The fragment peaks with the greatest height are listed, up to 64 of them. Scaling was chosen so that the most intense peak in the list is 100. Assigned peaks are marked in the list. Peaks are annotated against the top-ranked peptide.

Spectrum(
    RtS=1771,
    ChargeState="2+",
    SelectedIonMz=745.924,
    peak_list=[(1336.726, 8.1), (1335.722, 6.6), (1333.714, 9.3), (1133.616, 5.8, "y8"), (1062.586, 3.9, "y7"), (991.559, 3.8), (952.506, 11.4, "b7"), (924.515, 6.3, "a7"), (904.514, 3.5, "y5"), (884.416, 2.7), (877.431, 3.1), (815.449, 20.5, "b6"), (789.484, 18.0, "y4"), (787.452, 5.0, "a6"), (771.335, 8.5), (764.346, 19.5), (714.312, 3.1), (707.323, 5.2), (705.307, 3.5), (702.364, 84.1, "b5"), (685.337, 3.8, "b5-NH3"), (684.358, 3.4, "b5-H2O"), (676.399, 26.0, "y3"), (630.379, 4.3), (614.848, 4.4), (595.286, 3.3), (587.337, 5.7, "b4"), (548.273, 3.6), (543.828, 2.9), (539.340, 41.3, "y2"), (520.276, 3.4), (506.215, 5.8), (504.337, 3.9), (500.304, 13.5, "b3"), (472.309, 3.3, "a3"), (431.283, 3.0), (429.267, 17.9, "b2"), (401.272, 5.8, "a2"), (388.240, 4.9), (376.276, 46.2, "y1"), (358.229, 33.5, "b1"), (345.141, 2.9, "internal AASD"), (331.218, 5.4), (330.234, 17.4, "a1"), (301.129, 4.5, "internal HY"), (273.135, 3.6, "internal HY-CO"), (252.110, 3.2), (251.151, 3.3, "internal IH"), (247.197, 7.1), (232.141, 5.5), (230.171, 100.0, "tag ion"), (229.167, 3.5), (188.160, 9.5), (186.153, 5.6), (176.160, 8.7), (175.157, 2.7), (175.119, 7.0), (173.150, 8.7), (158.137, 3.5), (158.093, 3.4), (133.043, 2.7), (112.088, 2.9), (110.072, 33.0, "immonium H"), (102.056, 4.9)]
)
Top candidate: (+229.16)-QAASDIHYK(+229.16)
Confidence: 99%
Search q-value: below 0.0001
Protein match: Nebulin (Neb, A0A571BF58)
Species: Mus musculus
Measured neutral mass: 1489.833 Da
Residues the ladder does not order: none

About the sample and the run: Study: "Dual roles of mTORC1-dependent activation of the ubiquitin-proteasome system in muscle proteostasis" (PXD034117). Material from Mus musculus was analysed. The sample: material: skeletal muscle. Protein digestion was performed with trypsin. The mass spectrometer was Q Exactive HF.